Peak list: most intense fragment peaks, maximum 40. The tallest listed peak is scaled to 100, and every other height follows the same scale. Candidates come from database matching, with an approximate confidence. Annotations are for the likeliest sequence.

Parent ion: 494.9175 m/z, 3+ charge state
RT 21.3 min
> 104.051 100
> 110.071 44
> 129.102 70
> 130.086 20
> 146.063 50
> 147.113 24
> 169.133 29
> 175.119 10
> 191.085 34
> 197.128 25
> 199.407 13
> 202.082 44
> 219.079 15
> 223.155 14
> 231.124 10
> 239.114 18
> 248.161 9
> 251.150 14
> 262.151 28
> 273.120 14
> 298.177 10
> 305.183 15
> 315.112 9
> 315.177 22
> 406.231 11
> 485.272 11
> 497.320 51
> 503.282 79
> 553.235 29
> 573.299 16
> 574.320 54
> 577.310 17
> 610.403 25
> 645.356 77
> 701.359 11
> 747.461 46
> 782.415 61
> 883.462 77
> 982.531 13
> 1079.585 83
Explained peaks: 147.113 (y1 +K), 248.161 (y2 +T), 305.183 (y3 +G), 406.231 (y4 +T), 503.282 (y5 +P), 574.320 (y6 +A), 645.356 (y7 +A), 782.415 (y8 +H), 883.462 (y9 +T), 982.531 (y10 +V), 1079.585 (y11 +P), 219.079 (b2 +MS), 129.102 (y1-H2O), 130.086 (y1-NH3), 485.272 (y5-H2O), 315.112 (b3-H2O), 191.085 (a2), 169.133 (internal-PV-CO), 197.128 (internal-PV), 202.082 (internal-SN), 239.114 (internal-TH), 273.120 (internal-SNA), 298.177 (internal-PVT), 577.310 (internal-PVTHAA), 104.051 (imm M), 110.071 (imm H)
First choice: MSNAPVTHAAPTGTK - 0.99
Elemental formula: C62H103N19O21S
Precursor error: +0.7 ppm
Intensity explained: 74%
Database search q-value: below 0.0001
Observed mass: 1481.731 Da
Residues the ladder does not order: M1-S2, N3-A4

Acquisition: The sample was sourced from Schistosoma mansoni. Recorded for this sample: material: esophageal fragment; time: adult, 45 days after mouse infection. The protein sample was treated with trypsin for digestion.